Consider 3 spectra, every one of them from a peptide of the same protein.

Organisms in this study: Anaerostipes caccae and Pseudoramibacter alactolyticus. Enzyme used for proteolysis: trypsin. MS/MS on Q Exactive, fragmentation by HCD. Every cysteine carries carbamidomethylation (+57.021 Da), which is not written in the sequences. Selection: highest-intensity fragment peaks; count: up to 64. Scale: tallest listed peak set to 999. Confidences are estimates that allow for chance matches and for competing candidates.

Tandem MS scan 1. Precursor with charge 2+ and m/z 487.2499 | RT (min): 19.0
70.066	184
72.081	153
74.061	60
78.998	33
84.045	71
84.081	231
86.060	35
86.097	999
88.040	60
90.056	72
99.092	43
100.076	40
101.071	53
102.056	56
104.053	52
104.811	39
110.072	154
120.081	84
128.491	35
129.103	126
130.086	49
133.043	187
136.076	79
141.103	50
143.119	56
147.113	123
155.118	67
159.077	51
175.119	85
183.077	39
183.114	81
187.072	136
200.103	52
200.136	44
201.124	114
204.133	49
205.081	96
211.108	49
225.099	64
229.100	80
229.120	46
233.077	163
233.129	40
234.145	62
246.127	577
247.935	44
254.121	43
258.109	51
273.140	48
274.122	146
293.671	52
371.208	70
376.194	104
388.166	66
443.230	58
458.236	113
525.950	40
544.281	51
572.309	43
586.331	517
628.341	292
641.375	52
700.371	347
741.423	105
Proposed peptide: CLNPISNR (confidence 90%)
Interpreted peaks:
70.066	imm. P
86.097	imm. L/I
133.043	a1+
175.119	y1+
183.114	int(IS-H2O)
201.124	int(IS)
246.127	a2+
274.122	b2+
293.671	y5++
376.194	y3+
388.166	b3+
586.331	y5+
700.371	y6+

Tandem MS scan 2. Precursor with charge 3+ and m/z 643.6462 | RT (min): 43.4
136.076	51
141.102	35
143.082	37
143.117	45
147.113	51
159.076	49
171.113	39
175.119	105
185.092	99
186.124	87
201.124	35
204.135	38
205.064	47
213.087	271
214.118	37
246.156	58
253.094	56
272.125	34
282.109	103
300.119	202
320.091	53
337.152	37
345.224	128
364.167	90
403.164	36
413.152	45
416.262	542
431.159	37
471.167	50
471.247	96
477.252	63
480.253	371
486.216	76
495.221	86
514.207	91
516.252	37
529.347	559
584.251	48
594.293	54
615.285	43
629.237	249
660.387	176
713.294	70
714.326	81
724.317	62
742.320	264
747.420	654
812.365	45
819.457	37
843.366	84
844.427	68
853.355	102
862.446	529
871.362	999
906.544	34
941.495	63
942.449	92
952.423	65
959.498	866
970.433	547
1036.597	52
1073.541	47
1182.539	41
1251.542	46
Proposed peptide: SASMHDLEVPDSMLAVAR (confidence 99%)
Interpreted peaks:
143.117	int(AV-CO)
159.076	b2+
171.113	int(AV)
175.119	y1+
185.092	int(PD-CO)
213.087	int(PD)
246.156	y2+
253.094	int(HD)
282.109	int(PDS-H2O)
300.119	int(PDS)
345.224	y3+
416.262	y4+
431.159	int(PDSM)
471.167	int(SMHD)
471.247	y9-H2O++
480.253	y9++
486.216	a5+
495.221	int(HDLE)
514.207	b5+
529.347	y5+
615.285	int(PDSMLA)
629.237	b6+
660.387	y6+
714.326	a7+
742.320	b7+
747.420	y7+
843.366	a8+
844.427	y8-H2O+
853.355	b8-H2O+
862.446	y8+
871.362	b8+
941.495	y9-H2O+
952.423	b9-H2O+
959.498	y9+
970.433	b9+
1251.542	b12-H2O+

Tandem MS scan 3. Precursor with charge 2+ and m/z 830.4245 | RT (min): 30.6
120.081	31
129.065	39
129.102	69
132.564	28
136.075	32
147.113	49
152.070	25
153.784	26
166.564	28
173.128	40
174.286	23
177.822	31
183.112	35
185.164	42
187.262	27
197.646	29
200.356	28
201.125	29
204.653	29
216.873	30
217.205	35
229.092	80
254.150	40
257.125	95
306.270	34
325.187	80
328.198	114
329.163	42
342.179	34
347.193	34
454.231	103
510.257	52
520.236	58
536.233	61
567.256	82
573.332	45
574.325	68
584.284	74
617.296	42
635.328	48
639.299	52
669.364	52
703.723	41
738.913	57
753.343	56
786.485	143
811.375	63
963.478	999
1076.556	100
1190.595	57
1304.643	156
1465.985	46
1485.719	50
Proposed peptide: AGAGVNNIPLNEYAEK (confidence 99%)
Interpreted peaks:
129.065	b2+
129.102	y1-H2O+
136.075	imm. Y
147.113	y1+
229.092	int(NN)
257.125	b4+
325.187	int(NIP)
342.179	int(NNI)
347.193	y3+
454.231	int(PLNE)
510.257	y4+
567.256	b7-NH3+
584.284	b7+
617.296	int(PLNEY)
639.299	y5+
753.343	y6+
963.478	y8+
1076.556	y9+
1190.595	y10+
1304.643	y11+

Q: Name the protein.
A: D-3-phosphoglycerate dehydrogenase (pdxB, B0MCE6, Anaerostipes caccae).

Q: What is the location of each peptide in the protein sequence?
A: CLNPISNR (6-13), SASMHDLEVPDSMLAVAR (38-55), AGAGVNNIPLNEYAEK (56-71).

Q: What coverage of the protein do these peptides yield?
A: Coverage by residue: 42 of 386 (11%).